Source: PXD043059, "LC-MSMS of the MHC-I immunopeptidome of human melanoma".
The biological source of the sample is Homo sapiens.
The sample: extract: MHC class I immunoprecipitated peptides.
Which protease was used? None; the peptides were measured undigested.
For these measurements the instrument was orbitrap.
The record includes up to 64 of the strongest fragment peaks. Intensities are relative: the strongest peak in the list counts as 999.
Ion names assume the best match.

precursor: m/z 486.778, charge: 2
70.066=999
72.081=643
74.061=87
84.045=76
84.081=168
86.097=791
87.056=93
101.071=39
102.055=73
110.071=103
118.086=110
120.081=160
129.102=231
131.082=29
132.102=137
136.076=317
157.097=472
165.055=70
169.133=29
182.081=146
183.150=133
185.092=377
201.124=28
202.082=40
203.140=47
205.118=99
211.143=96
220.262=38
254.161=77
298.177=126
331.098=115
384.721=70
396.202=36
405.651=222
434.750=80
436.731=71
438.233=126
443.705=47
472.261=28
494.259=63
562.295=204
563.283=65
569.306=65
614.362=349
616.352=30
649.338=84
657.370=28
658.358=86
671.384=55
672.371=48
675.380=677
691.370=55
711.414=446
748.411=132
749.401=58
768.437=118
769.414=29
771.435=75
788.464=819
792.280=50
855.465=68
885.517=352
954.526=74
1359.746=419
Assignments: 118.09 -> y1; 205.12 -> y2; 562.30 -> y5; 675.38 -> y6; 788.46 -> y7; 885.52 -> y8; 185.09 -> b2; 298.18 -> b3; 768.44 -> b7; 384.72 -> b7++; 855.47 -> b8; 657.37 -> y6-H2O; 658.36 -> y6-NH3; 771.44 -> y7-NH3; 434.75 -> y8-NH3++; 157.10 -> a2; 183.15 -> int PL-CO; 202.08 -> int SN; 211.14 -> int PL; 70.07 -> imm(P); 72.08 -> imm(V); 86.10 -> imm(L/I); 87.06 -> imm(N)
Rank 1: SPLIRSNSV, 0.99
PTMs: none
Formula: C41H73N13O14
Matched intensity: 59%
Cleavages seen: 6 of 8
Measured neutral mass: 971.541 Da